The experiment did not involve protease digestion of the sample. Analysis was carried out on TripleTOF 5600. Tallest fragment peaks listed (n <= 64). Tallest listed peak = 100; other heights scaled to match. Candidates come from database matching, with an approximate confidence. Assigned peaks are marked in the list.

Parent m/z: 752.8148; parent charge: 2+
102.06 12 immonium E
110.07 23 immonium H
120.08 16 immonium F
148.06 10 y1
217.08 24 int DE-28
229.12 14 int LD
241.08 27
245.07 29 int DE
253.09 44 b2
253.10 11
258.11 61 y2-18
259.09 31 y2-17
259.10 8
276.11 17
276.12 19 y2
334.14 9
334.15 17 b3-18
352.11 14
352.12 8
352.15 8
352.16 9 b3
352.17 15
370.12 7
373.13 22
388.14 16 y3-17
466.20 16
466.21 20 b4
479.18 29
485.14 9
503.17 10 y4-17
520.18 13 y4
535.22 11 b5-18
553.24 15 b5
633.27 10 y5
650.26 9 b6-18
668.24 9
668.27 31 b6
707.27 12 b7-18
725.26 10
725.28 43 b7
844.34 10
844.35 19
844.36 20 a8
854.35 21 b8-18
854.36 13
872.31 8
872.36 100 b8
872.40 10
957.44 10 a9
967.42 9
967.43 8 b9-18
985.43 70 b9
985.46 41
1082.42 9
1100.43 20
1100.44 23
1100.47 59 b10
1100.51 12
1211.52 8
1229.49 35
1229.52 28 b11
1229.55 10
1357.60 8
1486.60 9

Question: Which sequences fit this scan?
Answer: HDVNSDGFLDEQE (confidence 0.99)